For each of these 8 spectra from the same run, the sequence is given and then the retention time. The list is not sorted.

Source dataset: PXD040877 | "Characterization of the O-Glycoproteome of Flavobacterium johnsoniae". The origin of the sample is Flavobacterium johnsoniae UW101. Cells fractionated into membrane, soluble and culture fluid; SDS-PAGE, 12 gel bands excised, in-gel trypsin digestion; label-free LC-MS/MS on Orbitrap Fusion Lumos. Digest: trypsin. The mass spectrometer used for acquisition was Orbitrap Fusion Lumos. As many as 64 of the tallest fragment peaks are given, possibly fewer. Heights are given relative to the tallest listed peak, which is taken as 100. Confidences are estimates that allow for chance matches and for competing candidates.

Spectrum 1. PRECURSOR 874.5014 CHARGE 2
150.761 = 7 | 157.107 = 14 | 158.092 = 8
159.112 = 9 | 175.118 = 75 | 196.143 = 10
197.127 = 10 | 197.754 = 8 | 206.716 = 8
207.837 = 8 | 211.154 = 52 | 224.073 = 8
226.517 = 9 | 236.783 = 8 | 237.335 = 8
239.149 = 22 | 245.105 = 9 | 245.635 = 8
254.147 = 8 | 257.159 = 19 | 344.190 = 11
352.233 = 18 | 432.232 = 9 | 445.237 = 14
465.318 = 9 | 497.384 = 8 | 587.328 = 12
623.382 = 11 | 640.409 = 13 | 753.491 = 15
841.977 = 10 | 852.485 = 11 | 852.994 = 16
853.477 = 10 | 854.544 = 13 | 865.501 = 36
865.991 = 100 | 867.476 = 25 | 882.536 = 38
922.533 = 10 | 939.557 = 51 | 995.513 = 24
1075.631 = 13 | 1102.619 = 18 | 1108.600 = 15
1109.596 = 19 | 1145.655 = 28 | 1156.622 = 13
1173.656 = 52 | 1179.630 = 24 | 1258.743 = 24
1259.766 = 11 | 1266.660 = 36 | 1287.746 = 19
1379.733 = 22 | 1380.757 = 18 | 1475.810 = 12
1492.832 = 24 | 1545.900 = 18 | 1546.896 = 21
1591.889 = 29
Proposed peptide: RVLLSALEGYAITSVR, probability 0.99
Peak assignments:
m/z 175.12: y1 +R
m/z 995.51: y9
m/z 1108.60: y10 +L
m/z 1179.63: y11 +A
m/z 1266.66: y12 +S
m/z 1379.73: y13 +L
m/z 1492.83: y14 +L
m/z 1591.89: y15 +V
m/z 640.41: b6
m/z 753.49: b7 +L
m/z 882.54: b8 +E
m/z 939.56: b9 +G
m/z 1102.62: b10 +Y
m/z 1173.66: b11 +A
m/z 587.33: b11(2+)
m/z 157.11: y1-18
m/z 158.09: y1-17
m/z 257.16: y2-17
m/z 344.19: y3-17
m/z 445.24: y4-17
m/z 1475.81: y14-17
m/z 239.15: b2-17
m/z 352.23: b3-17
m/z 465.32: b4-17
m/z 623.38: b6-17
m/z 922.53: b9-17
m/z 1156.62: b11-17
m/z 854.54: a8
m/z 1145.66: a11
m/z 865.50: p-18(2+)
m/z 865.99: p-17(2+)
m/z 1109.60: y10 iso1
Recorded at 37.3 min

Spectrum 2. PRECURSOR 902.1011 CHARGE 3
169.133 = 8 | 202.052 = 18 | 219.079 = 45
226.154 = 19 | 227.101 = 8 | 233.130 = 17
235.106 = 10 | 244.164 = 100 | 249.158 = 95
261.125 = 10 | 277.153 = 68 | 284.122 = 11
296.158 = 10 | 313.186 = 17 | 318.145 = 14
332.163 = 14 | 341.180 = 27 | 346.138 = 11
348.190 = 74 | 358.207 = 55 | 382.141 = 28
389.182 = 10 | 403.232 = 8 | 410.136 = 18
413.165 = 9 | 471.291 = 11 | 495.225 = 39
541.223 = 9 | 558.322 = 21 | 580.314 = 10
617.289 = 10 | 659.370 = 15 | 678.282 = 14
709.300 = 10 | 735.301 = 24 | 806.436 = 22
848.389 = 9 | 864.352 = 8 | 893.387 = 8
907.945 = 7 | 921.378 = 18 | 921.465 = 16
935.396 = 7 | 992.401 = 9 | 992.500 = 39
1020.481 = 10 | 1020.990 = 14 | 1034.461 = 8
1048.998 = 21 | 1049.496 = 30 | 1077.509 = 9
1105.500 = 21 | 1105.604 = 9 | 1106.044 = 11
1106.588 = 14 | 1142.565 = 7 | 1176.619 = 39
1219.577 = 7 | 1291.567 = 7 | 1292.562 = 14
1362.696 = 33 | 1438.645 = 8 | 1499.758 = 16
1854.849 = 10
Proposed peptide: LYAM[Oxidation]IGPEGEQHWAIADFTSINPK, probability 0.99
Peak assignments:
m/z 244.16: y2 +PK
m/z 358.21: y3 +N
m/z 471.29: y4 +I
m/z 558.32: y5 +S
m/z 659.37: y6 +T
m/z 806.44: y7 +F
m/z 921.47: y8 +D
m/z 992.50: y9 +A
m/z 1176.62: y11 +AI
m/z 1362.70: y12 +W
m/z 1499.76: y13 +H
m/z 1020.48: y18(2+)
m/z 1049.00: y19(2+) +G
m/z 277.15: b2 +LY
m/z 348.19: b3 +A
m/z 495.23: b4 +M[Oxidation]
m/z 226.15: y2-18
m/z 341.18: y3-17
m/z 848.39: b15-17(2+)
m/z 249.16: a2
m/z 219.08: internal-AM[Oxidation]
m/z 227.10: internal-PE
m/z 233.13: internal-M[Oxidation]I-28
m/z 235.11: internal-YA
m/z 261.13: internal-M[Oxidation]I
m/z 284.12: internal-GPE
m/z 318.15: internal-M[Oxidation]IG
m/z 332.16: internal-AM[Oxidation]I
m/z 382.14: internal-YAM[Oxidation]
m/z 389.18: internal-AM[Oxidation]IG
m/z 413.17: internal-PEGE
m/z 541.22: internal-PEGEQ
m/z 678.28: internal-PEGEQH
m/z 1020.99: y18(2+) iso1
m/z 1049.50: y19(2+) iso1
Recorded at 39.4 min

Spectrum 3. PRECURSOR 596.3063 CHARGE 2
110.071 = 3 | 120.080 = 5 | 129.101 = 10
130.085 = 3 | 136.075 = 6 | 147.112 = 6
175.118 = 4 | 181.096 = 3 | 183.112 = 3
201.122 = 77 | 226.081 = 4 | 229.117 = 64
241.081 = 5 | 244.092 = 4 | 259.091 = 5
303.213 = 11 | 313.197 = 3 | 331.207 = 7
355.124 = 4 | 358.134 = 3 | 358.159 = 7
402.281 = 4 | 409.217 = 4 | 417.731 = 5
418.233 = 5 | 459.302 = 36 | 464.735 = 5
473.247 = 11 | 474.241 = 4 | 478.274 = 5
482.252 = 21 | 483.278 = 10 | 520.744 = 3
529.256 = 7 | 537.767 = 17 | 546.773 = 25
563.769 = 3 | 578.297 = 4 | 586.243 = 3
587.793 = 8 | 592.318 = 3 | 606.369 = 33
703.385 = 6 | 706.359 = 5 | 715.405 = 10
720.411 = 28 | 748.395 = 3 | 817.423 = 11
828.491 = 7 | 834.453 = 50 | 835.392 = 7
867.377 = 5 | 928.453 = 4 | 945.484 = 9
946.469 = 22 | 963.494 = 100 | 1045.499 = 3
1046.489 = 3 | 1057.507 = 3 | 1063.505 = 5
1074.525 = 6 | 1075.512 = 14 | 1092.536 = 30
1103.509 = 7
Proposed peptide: VEENNFGVRK, probability 0.99
Peak assignments:
m/z 147.11: y1 +K
m/z 303.21: y2 +R
m/z 402.28: y3 +V
m/z 459.30: y4 +G
m/z 606.37: y5 +F
m/z 720.41: y6 +N
m/z 834.45: y7 +N
m/z 417.73: y7(2+)
m/z 963.49: y8 +E
m/z 482.25: y8(2+)
m/z 1092.54: y9 +E
m/z 546.77: y9(2+)
m/z 229.12: b2 +VE
m/z 358.16: b3 +E
m/z 586.24: b5 +NN
m/z 1045.50: b9
m/z 129.10: y1-18
m/z 130.09: y1-17
m/z 703.39: y6-17
m/z 817.42: y7-17
m/z 409.22: y7-17(2+)
m/z 945.48: y8-18
m/z 946.47: y8-17
m/z 473.25: y8-18(2+)
m/z 1074.53: y9-18
m/z 1075.51: y9-17
m/z 537.77: y9-18(2+)
m/z 201.12: a2
m/z 587.79: p-17(2+)
m/z 226.08: internal-EN-18
m/z 241.08: internal-EE-18
m/z 244.09: internal-EN
m/z 259.09: internal-EE
m/z 313.20: internal-GVR
m/z 358.13: internal-ENN
m/z 120.08: F immonium
m/z 418.23: y7(2+) iso1
Recorded at 20.8 min

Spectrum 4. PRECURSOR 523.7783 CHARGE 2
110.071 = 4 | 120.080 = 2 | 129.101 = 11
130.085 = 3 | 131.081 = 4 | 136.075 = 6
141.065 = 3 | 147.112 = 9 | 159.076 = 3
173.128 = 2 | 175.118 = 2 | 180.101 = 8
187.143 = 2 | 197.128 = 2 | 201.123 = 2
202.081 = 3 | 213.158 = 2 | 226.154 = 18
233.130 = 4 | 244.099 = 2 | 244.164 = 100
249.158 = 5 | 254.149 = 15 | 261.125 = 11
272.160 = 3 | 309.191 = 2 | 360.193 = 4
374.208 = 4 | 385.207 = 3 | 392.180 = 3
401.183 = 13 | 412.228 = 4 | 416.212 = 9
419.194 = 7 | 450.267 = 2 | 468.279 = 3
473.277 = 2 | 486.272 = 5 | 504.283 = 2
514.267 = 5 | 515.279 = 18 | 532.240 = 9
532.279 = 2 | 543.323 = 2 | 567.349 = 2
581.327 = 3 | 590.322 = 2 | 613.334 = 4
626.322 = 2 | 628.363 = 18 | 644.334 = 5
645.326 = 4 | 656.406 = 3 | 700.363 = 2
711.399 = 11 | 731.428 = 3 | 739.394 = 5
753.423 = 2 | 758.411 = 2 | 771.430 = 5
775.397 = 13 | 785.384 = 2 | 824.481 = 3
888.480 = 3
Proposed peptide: GTLM[Oxidation]IVGDPK, probability 0.99
Peak assignments:
m/z 147.11: y1 +K
m/z 244.16: y2 +P
m/z 416.21: y4 +GD
m/z 515.28: y5 +V
m/z 628.36: y6 +I
m/z 775.40: y7 +M[Oxidation]
m/z 888.48: y8 +L
m/z 159.08: b2 +GT
m/z 272.16: b3 +L
m/z 419.19: b4 +M[Oxidation]
m/z 532.28: b5 +I
m/z 129.10: y1-18
m/z 130.09: y1-17
m/z 226.15: y2-18
m/z 711.40: y7-64
m/z 824.48: y8-64
m/z 141.07: b2-18
m/z 254.15: b3-18
m/z 401.18: b4-18
m/z 468.28: b5-64
m/z 514.27: b5-18
m/z 567.35: b6-64
m/z 613.33: b6-18
m/z 739.39: b8-64
m/z 785.38: b8-18
m/z 131.08: a2
m/z 504.28: a5
m/z 213.16: internal-IV
m/z 233.13: internal-LM[Oxidation]-28
m/z 261.13: internal-LM[Oxidation]
m/z 360.19: internal-M[Oxidation]IV
m/z 374.21: internal-LM[Oxidation]I
m/z 385.21: internal-IVGD
m/z 473.28: internal-LM[Oxidation]IV
Recorded at 27.9 min

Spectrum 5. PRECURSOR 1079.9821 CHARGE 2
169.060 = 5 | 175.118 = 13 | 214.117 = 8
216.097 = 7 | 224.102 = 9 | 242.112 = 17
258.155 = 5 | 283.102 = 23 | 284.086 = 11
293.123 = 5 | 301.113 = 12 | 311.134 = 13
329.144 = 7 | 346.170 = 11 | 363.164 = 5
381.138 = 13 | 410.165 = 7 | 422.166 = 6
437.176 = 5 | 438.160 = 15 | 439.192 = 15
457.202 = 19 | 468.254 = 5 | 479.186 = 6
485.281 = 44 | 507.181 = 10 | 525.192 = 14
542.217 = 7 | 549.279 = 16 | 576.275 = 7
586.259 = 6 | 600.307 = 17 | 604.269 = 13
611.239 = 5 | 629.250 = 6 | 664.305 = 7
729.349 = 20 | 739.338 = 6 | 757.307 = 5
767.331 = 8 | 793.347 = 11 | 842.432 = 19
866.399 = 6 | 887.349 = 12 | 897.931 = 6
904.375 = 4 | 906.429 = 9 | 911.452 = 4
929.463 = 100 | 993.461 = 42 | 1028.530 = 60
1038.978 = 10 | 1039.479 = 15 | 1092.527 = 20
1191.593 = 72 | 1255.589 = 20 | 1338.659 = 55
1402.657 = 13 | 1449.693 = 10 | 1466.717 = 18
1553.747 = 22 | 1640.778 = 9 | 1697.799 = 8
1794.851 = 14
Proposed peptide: QGDPGSSQFYVSLEDNLM[Oxidation]R, probability 0.99
Peak assignments:
m/z 175.12: y1 +R
m/z 549.28: y4 +NLM[Oxidation]
m/z 664.31: y5 +D
m/z 793.35: y6 +E
m/z 906.43: y7 +L
m/z 993.46: y8 +S
m/z 1092.53: y9 +V
m/z 1255.59: y10 +Y
m/z 1402.66: y11 +F
m/z 301.11: b3 +QGD
m/z 542.22: b6 +PGS
m/z 629.25: b7 +S
m/z 757.31: b8 +Q
m/z 904.38: b9 +F
m/z 258.16: y2-64
m/z 485.28: y4-64
m/z 600.31: y5-64
m/z 729.35: y6-64
m/z 842.43: y7-64
m/z 929.46: y8-64
m/z 1028.53: y9-64
m/z 1191.59: y10-64
m/z 1338.66: y11-64
m/z 1466.72: y12-64
m/z 1553.75: y13-64
m/z 1640.78: y14-64
m/z 1697.80: y15-64
m/z 1794.85: y16-64
m/z 169.06: b2-17
m/z 283.10: b3-18
m/z 284.09: b3-17
m/z 381.14: b4-17
m/z 437.18: b5-18
m/z 438.16: b5-17
m/z 525.19: b6-17
m/z 611.24: b7-18
m/z 887.35: b9-17
m/z 224.10: internal-PGS-18
m/z 242.11: internal-PGS
m/z 329.14: internal-PGSS
m/z 363.16: internal-SQF
m/z 439.19: internal-QFY
m/z 457.20: internal-PGSSQ
m/z 604.27: internal-PGSSQF
Recorded at 38.8 min

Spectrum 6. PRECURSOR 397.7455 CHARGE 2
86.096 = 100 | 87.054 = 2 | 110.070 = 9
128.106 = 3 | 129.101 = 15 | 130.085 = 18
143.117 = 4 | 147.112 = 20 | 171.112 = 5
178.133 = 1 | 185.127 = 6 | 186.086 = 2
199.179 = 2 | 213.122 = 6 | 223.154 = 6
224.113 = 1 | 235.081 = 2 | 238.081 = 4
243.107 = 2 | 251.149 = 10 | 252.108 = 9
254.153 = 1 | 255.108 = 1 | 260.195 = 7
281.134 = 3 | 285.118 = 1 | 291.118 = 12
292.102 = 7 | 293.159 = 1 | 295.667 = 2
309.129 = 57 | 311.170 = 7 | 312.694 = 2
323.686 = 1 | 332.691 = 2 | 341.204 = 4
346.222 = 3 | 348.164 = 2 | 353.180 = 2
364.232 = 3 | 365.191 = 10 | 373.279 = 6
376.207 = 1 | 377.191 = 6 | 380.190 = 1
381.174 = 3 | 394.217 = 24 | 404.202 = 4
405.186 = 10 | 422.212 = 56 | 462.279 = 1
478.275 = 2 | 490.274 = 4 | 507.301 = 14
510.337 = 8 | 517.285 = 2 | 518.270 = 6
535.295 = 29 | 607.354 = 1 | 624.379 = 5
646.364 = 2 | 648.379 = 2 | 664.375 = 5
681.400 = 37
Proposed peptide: IGNHIIK, probability 0.99
Peak assignments:
m/z 147.11: y1 +K
m/z 260.20: y2 +I
m/z 373.28: y3 +I
m/z 510.34: y4 +H
m/z 624.38: y5 +N
m/z 312.69: y5(2+)
m/z 681.40: y6 +G
m/z 341.20: y6(2+)
m/z 171.11: b2 +IG
m/z 422.21: b4 +NH
m/z 535.30: b5 +I
m/z 648.38: b6 +I
m/z 129.10: y1-18
m/z 130.09: y1-17
m/z 607.35: y5-17
m/z 664.38: y6-17
m/z 332.69: y6-17(2+)
m/z 404.20: b4-18
m/z 405.19: b4-17
m/z 517.29: b5-18
m/z 518.27: b5-17
m/z 143.12: a2
m/z 394.22: a4
m/z 507.30: a5
m/z 223.15: internal-HI-28
m/z 224.11: internal-NH-28
m/z 251.15: internal-HI
m/z 252.11: internal-NH
m/z 309.13: internal-GNH
m/z 364.23: internal-HII
m/z 365.19: internal-NHI
m/z 478.28: internal-NHII
m/z 86.10: L/I immonium
m/z 87.05: N immonium
m/z 110.07: H immonium
Recorded at 20.5 min

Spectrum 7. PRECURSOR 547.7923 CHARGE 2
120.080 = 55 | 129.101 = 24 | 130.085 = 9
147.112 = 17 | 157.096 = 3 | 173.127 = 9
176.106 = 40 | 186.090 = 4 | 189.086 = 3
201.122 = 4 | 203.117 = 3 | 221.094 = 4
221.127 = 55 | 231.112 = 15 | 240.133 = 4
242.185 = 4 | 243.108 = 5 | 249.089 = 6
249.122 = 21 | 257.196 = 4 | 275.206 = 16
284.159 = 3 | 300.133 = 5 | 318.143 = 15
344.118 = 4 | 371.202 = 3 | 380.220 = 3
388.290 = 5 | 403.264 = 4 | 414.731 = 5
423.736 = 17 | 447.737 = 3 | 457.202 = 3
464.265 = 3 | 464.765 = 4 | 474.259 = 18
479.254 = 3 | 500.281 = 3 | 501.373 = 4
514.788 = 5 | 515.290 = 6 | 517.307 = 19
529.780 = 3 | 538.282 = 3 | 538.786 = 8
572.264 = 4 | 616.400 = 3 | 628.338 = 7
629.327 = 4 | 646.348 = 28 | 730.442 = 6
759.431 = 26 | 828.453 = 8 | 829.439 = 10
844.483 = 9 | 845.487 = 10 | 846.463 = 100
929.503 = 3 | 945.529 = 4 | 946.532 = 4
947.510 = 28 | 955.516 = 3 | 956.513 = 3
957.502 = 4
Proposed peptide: FTSLENQKK, probability 0.99
Peak assignments:
m/z 147.11: y1 +K
m/z 275.21: y2 +K
m/z 403.26: y3 +Q
m/z 517.31: y4 +N
m/z 646.35: y5 +E
m/z 759.43: y6 +L
m/z 380.22: y6(2+)
m/z 846.46: y7 +S
m/z 423.74: y7(2+)
m/z 947.51: y8 +T
m/z 474.26: y8(2+)
m/z 249.12: b2 +FT
m/z 129.10: y1-18
m/z 130.09: y1-17
m/z 257.20: y2-18
m/z 500.28: y4-17
m/z 628.34: y5-18
m/z 629.33: y5-17
m/z 828.45: y7-18
m/z 829.44: y7-17
m/z 414.73: y7-18(2+)
m/z 929.50: y8-18
m/z 231.11: b2-18
m/z 318.14: b3-18
m/z 221.13: a2
m/z 538.79: p-18(2+)
m/z 173.13: internal-SL-28
m/z 189.09: internal-TS
m/z 201.12: internal-SL
m/z 243.11: internal-NQ
m/z 371.20: internal-NQK
m/z 120.08: F immonium
Further peaks fit a co-eluting peptide: M[Oxidation]TNNDILKK (2+, m/z 546.79): b2 249.09, y3 388.29, y4 501.37, y5 616.40, y6 730.44, y7 844.48, y8 945.53
Recorded at 19.7 min

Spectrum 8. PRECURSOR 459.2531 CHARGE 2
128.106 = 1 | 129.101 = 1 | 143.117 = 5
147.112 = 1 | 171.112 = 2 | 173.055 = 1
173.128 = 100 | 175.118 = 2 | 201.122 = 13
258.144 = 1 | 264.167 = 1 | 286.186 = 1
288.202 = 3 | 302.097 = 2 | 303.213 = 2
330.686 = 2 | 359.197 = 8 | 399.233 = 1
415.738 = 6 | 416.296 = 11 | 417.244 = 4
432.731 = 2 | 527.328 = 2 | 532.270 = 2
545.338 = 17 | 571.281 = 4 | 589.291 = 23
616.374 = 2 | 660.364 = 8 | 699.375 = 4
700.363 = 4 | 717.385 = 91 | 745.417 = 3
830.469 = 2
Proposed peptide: SLGDELRK, probability 0.99
Peak assignments:
m/z 147.11: y1 +K
m/z 303.21: y2 +R
m/z 416.30: y3 +L
m/z 545.34: y4 +E
m/z 660.36: y5 +D
m/z 330.69: y5(2+)
m/z 717.39: y6 +G
m/z 359.20: y6(2+)
m/z 830.47: y7 +L
m/z 415.74: y7(2+)
m/z 201.12: b2 +SL
m/z 258.14: b3 +G
m/z 129.10: y1-18
m/z 286.19: y2-17
m/z 527.33: y4-18
m/z 264.17: y4-18(2+)
m/z 699.38: y6-18
m/z 700.36: y6-17
m/z 173.13: a2
m/z 143.12: internal-LG-28
m/z 171.11: internal-LG
m/z 173.06: internal-GD
m/z 302.10: internal-GDE
m/z 399.23: internal-ELR
Recorded at 22.4 min